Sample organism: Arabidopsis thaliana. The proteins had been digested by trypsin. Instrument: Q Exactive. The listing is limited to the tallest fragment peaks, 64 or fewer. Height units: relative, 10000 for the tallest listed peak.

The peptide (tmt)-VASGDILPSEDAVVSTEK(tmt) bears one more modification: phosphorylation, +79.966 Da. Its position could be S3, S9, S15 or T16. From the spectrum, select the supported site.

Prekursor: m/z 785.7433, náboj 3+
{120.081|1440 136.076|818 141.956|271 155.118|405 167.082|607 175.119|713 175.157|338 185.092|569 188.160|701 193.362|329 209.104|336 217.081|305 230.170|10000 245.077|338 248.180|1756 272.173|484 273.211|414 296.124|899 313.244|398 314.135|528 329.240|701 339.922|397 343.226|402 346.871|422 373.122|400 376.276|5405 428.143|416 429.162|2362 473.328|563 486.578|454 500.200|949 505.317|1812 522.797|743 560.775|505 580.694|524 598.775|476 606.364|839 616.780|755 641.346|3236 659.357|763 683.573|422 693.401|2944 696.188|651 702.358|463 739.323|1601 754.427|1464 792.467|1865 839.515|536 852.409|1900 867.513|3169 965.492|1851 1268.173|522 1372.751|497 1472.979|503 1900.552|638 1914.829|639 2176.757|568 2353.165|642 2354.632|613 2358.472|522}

The modification lies on S3, hence (tmt)-VAS(ph)GDILPSEDAVVSTEK(tmt). The fragment evidence, b5 at 739.323, b6 at 852.409 and b7 at 965.492, agrees with S3 but not with S9. The ion evidence from y4 at 693.401, y5 at 792.467 and b6 at 852.409 matches a modified S3 and not a modification on S15. The observation of y4 at 693.401, y5 at 792.467 and b6 at 852.409 is consistent with S3 and inconsistent with T16.

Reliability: very strong
Fragment matches: y1 +K(tmt) at 376.276, y2 +E at 505.317, y3 +T at 606.364, y4 +S at 693.401, y5 +V at 792.467, b1 +(tmt)-V at 329.240, b5 at 739.323, b6 +I at 852.409, b7 +L at 965.492, b5-H3PO4 at 641.346, b6-H3PO4 at 754.427, b7-H3PO4 at 867.513, int(PS-H2O) at 167.082, int(PS) at 185.092, int(SE) at 217.081, int(ED) at 245.077, int(PSE-H2O) at 296.124, int(PSE) at 314.135, int(PSED) at 429.162, int(PSEDA) at 500.200, whole tag at 230.170